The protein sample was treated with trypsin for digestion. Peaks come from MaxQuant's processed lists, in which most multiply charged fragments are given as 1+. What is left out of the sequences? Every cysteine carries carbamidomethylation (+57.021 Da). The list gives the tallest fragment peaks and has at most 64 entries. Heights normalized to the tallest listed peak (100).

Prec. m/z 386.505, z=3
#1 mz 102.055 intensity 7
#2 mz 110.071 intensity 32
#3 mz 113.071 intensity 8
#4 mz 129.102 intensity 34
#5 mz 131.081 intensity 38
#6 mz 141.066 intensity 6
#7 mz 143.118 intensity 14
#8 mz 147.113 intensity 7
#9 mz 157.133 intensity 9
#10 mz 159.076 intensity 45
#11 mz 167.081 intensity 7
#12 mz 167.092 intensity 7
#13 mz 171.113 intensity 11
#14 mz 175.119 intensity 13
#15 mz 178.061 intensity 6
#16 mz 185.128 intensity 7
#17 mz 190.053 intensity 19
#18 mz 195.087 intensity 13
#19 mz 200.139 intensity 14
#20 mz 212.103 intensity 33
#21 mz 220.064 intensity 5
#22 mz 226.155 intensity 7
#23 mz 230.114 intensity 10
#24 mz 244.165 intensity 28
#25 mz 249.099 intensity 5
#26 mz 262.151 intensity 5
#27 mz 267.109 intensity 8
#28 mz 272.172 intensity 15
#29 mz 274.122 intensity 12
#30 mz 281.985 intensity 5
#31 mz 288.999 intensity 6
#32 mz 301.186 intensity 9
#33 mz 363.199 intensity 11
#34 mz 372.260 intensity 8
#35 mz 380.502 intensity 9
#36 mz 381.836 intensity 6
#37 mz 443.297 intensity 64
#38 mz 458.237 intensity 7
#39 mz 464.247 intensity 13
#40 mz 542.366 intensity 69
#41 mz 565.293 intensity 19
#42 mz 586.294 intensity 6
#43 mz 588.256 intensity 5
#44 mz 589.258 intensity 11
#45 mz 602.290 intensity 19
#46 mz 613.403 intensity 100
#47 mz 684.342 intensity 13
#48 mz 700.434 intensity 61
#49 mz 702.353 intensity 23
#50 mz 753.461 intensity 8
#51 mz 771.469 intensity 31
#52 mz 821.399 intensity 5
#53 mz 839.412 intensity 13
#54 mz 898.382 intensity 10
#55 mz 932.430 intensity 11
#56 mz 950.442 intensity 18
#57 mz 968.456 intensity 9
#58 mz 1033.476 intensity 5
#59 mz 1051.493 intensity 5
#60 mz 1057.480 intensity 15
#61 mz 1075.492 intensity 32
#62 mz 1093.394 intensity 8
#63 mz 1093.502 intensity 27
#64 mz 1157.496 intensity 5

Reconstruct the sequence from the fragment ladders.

The precursor's neutral mass is 1156.493 Da, given m/z 386.505 and charge 3+.

The y ions, taken from the C-terminus, build up from water plus a proton (19.018):
y1 175.119: +156.101 = R
y2 262.151: +87.032 = S
y3 363.199: +101.048 = T
y4 464.247: +101.048 = T
y5 565.293: +101.046 = T
y6 702.353: +137.060 = H
y7 839.412: +137.059 = H
y8 968.456: +129.044 = E
The whole peptide (MH+) lies 189.04 above the last y ion, matching M(+15.99) with the terminal +42.01

Peptide: (ac)-M(ox)EHHTTTSR | calculated mass: 1156.493 Da.

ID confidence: 0.99
Interpreted peaks: imm. E 102.055; imm. H 110.071; y1 175.119; b1 190.053; y2 262.151; y3 363.199; precursor-H2O^3 380.502; y4 464.247; y5 565.293; y6-H2O 684.342; y6 702.353; y7-H2O 821.399; y7 839.412; y8-H2O 950.442; y8 968.456; precursor 1157.496